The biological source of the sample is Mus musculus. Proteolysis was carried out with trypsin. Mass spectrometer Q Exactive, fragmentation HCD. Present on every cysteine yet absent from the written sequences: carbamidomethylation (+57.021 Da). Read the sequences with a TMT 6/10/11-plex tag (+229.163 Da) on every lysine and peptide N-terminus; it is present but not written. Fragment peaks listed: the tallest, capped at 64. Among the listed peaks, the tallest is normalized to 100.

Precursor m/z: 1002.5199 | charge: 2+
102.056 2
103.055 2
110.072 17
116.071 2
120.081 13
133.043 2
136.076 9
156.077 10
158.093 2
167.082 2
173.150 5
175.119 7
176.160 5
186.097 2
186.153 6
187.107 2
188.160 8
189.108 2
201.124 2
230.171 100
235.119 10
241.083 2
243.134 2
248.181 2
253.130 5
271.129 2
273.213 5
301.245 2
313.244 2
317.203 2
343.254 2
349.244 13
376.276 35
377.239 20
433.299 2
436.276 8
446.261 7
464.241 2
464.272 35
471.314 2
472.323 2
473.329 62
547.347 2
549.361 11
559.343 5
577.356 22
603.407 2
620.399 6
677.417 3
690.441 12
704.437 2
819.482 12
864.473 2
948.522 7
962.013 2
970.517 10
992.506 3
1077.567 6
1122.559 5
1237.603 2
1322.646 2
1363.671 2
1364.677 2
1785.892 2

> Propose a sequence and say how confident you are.
FSILEEECM[+15.9949]FPK (prob. 0.99)

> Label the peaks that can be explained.
immonium E 102.056
immonium F 120.081
immonium C(cam) 133.043
SI internal 201.124
whole tag 230.171
LE internal 243.134
a1 349.244
y1 376.276
b1 377.239
a2 436.276
b2-H2O 446.261
b2 464.272
y2 473.329
a3 549.361
b3-H2O 559.343
b3 577.356
y3 620.399
b4 690.441
b5 819.482
b6 948.522
precursor-CH4SO^2+ 970.517
y6-CH4SO 992.506
b7 1077.567
b8 1237.603
y9-CH4SO 1363.671
y9-CH4SO isotope 1364.677

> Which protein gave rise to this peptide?
Myosin-2 (Myh2, G3UW82), residues 534 to 545; number of other genes with the same peptide: 5.

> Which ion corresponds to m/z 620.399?
The ion y3 gives the peak at m/z 620.399; it corresponds to the last 3 residues (FPK), charge 1+.

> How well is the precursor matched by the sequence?
The calculated value is m/z 1002.5148, and the resulting error is +5.1 ppm.

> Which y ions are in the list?
y1, y2 and y3.